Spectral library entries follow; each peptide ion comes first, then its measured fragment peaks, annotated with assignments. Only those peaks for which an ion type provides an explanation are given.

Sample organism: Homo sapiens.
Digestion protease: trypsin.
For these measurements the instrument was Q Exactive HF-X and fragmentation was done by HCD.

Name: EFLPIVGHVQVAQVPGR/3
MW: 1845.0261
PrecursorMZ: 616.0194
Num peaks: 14
102.056 26 a1
120.081 33 immonium F
175.120 48 y1
249.123 87 a2
277.120 78 b2
329.193 50 y3
486.285 27 y14^3
556.316 24 y5
623.857 33 y12^2
627.355 39 y6
680.391 22 y13^2
728.923 100 y14^2
854.482 33 y8
974.538 76 b9-H2O
Match confidence: 0.99